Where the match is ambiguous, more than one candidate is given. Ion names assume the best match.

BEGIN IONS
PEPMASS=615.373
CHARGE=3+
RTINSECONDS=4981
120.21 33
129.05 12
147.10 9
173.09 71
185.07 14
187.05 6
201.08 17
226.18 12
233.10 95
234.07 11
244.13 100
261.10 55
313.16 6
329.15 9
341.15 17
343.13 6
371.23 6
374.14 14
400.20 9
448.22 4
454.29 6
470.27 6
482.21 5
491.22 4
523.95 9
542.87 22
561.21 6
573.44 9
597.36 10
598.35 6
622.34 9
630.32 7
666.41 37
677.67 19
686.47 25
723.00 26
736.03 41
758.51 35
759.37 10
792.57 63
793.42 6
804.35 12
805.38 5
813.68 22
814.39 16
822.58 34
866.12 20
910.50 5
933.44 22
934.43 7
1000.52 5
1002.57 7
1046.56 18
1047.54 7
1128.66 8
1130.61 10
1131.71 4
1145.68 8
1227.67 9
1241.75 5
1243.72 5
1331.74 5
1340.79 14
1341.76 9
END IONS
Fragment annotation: {"y1+": 147.10, "y2+": 244.13, "y3+": 343.13, "y5+": 561.21, "y9+": 1002.57, "y10+": 1130.61, "y11+": 1243.72, "y11++": 622.34, "y12++": 686.47, "y13++": 736.03, "y13+++": 491.22, "y14++": 792.57, "y15++": 866.12, "b2+": 261.10, "b3+": 374.14, "y1-H2O+": 129.05, "y2-H2O+": 226.18, "a2+": 233.10, "a7+": 814.39, "imm(F)": 120.21, "y10+ 13C": 1131.71}
Peptide candidates:
  LFLVQLQEKALFAVPK - confident, 99%
Modified residues: none
Calculated monoisotopic mass: 1843.0971 Da
Explained intensity: 49%
Cleavages seen: 11 of 15
Source protein: Cleavage and polyadenylation specificity factor subunit 5 (Nudt21, Q9CQF3)
Taxon: Mus musculus
Measured neutral mass: 1843.097 Da
Order taken from the database: E8-L11, F12-A13

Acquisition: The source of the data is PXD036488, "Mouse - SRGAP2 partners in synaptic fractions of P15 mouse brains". organism=Mus musculus. Sample details: strain: Swiss; material: brain synaptic membrane fraction; time: postnatal day 15; extract: co-immunoprecipitation, on-bead tryptic digest. Digestion protease: trypsin. Instrument used: Orbitrap Fusion. Fragmentation used: HCD. Fragment tolerance: 0.5 m/z.